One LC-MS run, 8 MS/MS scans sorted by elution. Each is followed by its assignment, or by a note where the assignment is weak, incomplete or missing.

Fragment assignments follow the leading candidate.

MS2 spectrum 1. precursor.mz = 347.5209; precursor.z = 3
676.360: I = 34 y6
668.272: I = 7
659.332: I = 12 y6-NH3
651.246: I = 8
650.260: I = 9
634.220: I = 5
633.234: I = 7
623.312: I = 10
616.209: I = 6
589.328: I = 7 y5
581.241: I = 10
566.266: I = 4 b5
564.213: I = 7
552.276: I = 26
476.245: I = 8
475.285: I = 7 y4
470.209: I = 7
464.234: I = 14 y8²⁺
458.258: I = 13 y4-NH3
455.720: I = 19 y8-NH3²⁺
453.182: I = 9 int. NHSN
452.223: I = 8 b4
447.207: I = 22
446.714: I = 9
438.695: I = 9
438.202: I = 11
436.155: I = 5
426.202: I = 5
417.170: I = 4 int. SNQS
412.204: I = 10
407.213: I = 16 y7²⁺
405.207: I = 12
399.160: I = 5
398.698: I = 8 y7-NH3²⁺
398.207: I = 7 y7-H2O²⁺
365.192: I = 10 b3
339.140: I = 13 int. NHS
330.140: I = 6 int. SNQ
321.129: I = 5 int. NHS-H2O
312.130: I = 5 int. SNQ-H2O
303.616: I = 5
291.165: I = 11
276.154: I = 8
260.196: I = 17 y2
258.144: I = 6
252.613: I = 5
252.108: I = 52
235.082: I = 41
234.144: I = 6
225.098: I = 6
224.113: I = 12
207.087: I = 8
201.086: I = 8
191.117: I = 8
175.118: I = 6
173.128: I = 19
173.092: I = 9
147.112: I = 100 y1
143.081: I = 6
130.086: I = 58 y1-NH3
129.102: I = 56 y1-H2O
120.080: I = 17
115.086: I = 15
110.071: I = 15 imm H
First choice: INHSNQSIK
Probability: 99%
Alternative assignments: nothing close
Monoisotopic mass: 1039.5411 Da
Protein match: Armadillo repeat-containing protein 10 (ARMC10, Q8N2F6)
Residues: 147-155

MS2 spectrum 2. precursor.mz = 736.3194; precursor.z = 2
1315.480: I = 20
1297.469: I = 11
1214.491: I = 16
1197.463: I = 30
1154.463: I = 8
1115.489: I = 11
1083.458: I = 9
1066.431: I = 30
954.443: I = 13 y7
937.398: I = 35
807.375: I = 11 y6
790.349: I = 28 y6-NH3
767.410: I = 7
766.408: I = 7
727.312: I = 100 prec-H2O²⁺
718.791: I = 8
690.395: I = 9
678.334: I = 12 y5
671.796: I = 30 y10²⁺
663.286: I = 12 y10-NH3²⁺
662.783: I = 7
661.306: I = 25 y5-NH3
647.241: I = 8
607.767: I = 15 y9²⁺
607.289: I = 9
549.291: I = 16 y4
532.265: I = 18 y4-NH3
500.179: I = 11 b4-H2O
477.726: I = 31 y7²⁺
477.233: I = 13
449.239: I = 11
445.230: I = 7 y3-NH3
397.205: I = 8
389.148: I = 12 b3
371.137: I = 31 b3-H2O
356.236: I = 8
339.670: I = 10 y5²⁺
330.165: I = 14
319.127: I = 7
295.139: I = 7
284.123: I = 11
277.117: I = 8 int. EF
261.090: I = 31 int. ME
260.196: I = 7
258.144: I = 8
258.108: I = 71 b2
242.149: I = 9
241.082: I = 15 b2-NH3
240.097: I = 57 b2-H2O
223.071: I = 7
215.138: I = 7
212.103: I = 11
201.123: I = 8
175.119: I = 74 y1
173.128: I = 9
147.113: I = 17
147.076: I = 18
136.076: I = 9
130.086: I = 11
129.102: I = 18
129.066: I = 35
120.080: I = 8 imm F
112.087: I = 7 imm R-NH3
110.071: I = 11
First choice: EQMEFEESMRR
Probability: 99%
Alternative assignments: nothing close
Monoisotopic mass: 1470.6231 Da
Protein match: Dedicator of cytokinesis protein 2 (DOCK2, Q92608)
Residues: 762-772

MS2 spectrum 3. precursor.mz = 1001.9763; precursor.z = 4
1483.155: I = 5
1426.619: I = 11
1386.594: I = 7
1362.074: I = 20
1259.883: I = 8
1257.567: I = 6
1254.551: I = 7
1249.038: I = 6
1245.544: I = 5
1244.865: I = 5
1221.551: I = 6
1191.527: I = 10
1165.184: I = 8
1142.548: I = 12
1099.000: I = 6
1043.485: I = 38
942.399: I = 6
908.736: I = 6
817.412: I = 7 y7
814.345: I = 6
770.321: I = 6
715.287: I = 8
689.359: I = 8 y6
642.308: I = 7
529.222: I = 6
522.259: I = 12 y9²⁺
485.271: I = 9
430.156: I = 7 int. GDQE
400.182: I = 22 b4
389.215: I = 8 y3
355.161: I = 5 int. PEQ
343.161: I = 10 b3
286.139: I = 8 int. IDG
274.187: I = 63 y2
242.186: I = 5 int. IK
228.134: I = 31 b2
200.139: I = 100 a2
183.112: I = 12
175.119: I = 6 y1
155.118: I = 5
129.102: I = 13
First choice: NIDGIGDQEVIKPEN[Deamidated]GEHQDSTLKEDVPEQGKDDVR
Probability: 65%
Alternative assignments: NIDGIGDQEVIKPENGEHQ[Deamidated]DSTLKEDVPEQGKDDVR, probability 10%; NIDGIGDQ[Deamidated]EVIKPENGEHQDSTLKEDVPEQGKDDVR, probability 10%
Protein match: Putative E3 ubiquitin-protein ligase UBR7 (UBR7, Q8N806)
Residues: 214-249

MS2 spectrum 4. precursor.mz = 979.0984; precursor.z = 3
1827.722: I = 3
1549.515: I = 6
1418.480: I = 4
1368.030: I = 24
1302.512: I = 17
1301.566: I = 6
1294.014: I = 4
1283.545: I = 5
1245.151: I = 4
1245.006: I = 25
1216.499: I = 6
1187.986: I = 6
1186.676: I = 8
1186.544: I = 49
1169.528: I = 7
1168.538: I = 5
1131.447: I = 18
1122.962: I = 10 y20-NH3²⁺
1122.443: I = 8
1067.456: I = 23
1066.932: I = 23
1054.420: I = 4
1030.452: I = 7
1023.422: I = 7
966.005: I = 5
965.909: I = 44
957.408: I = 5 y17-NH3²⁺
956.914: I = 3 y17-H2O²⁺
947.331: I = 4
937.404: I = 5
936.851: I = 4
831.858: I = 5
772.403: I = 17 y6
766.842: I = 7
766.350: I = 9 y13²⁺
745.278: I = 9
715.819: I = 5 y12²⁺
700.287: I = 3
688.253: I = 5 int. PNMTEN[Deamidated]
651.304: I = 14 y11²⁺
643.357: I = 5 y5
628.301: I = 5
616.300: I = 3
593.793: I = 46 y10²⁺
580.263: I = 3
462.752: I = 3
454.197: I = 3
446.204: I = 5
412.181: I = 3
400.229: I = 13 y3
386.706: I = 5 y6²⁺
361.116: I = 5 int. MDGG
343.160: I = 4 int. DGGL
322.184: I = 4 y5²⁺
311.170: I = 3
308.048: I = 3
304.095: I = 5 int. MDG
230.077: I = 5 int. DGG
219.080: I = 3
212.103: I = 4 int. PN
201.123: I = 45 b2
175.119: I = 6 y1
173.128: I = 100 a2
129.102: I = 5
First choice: TVMDGGLESDGPNMTEN[Deamidated]GLEDESRPQR
Probability: 90%
Alternative assignments: nothing close
Monoisotopic mass: 2934.2607 Da
Protein match: RNA-binding protein FXR2 (FXR2, P51116)
Residues: 558-584

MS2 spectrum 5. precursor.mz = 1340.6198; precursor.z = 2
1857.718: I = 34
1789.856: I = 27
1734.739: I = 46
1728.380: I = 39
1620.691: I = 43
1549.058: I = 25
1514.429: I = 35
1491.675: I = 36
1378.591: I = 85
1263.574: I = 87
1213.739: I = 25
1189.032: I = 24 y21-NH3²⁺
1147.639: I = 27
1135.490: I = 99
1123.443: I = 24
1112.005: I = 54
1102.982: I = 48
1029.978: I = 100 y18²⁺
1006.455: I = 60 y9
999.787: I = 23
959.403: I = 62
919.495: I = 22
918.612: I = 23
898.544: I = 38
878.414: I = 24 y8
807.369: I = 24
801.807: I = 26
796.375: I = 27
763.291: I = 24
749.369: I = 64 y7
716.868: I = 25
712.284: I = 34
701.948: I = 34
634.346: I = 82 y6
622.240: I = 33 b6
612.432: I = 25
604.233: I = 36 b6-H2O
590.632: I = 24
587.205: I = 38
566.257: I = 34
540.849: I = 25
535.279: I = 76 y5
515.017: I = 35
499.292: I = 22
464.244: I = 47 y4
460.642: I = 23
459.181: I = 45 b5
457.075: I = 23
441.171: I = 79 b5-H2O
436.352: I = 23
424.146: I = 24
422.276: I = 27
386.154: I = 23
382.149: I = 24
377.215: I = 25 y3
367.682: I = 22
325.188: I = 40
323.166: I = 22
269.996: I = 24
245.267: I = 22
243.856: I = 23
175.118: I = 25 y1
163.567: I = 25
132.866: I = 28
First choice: TGQGDYPLNNELDKEQEDVASTTR
Probability: 90%
Alternative assignments: nothing close
Monoisotopic mass: 2679.2260 Da
Protein match: E3 UFM1-protein ligase 1 (UFL1, O94874)
Residues: 746-769

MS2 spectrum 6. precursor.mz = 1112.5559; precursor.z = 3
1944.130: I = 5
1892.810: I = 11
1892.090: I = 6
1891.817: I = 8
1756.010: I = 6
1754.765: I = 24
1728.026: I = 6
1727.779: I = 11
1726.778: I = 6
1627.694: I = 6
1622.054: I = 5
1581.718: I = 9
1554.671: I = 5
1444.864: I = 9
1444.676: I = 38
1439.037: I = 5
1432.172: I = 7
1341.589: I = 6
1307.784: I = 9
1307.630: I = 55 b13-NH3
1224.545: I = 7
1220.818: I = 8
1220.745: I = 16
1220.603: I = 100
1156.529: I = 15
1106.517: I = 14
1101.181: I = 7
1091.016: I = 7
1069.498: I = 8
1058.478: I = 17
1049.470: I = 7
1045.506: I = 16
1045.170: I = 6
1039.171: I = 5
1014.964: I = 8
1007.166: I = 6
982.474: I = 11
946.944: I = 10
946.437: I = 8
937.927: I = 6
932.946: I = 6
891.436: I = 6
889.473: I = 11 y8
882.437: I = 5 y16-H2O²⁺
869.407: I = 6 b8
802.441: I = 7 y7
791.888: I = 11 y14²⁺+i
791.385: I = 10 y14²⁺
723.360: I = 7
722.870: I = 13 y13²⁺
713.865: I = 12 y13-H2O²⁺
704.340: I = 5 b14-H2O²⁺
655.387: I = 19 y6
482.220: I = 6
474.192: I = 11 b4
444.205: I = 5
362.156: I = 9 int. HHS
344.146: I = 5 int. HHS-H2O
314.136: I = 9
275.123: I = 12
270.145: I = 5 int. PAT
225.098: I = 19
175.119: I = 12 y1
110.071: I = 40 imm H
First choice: SDDRPNALLSSPATETVHHSPAYSFPAAIQR
Probability: 90%
Alternative assignments: nothing close
Monoisotopic mass: 3334.6331 Da
Protein match: DISP complex protein LRCH3 (LRCH3, Q96II8)
Residues: 573-603

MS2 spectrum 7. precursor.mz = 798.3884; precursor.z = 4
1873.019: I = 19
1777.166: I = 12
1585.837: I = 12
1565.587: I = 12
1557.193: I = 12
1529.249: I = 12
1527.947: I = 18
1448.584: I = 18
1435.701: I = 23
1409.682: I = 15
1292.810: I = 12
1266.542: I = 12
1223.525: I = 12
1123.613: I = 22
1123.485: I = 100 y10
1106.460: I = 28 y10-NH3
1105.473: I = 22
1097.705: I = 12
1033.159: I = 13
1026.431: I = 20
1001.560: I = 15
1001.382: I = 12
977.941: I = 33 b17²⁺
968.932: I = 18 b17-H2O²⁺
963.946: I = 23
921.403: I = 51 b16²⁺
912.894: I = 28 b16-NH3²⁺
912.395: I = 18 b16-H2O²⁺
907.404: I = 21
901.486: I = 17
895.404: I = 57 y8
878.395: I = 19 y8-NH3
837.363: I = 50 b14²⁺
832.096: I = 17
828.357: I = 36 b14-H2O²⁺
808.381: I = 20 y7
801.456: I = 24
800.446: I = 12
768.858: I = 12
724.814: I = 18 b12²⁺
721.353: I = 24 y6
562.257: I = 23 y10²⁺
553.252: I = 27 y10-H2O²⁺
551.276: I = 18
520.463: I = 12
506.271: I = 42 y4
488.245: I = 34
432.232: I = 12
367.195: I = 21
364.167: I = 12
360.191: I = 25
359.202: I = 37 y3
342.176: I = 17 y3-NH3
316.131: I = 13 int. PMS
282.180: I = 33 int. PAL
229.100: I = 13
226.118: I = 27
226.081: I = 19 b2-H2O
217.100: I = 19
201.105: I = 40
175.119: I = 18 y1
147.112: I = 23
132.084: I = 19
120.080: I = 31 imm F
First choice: ENDEDDVHQRPLPQPALLPMSSNTFPSR
Probability: 90%
Alternative assignments: nothing close
Monoisotopic mass: 3189.5149 Da
Protein match: Lymphocyte cytosolic protein 2 (LCP2, Q13094)
Residues: 318-345

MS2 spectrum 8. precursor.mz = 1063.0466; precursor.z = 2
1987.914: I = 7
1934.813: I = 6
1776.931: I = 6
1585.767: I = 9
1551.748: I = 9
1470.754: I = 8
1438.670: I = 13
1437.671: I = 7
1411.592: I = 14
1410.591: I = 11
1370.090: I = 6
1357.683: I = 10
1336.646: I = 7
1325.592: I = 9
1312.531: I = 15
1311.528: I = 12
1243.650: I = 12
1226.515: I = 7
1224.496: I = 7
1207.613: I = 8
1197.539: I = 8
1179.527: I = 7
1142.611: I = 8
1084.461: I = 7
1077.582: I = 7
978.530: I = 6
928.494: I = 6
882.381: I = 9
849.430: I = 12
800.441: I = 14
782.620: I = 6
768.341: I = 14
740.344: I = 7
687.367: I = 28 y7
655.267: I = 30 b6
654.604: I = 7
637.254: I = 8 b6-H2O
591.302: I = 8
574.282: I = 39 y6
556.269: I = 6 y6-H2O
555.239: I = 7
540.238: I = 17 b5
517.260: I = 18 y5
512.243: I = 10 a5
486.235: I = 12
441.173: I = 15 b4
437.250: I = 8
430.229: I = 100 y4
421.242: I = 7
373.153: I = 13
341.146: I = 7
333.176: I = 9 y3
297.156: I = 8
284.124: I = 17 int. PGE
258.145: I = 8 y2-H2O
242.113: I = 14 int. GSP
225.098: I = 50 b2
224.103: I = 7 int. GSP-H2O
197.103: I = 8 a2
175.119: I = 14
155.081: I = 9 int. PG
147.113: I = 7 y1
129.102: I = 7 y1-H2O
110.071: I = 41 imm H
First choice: HSSEVDINTTLQILGSPGEK
Probability: 99%
Alternative assignments: nothing close
Monoisotopic mass: 2124.0699 Da
Protein match: Exportin-4 (XPO4, Q9C0E2)
Residues: 572-591

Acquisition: Sample source (organism): Homo sapiens. Recorded for this sample: clinical group: histologically normal; time: adult; material: CD8+ T cells; extract: basic reversed-phase peptide fractionation; method: basic reversed-phase fractionation, LTQ Orbitrap Elite; fraction: 18. The proteins underwent trypsin digestion. Acquired with HCD fragmentation.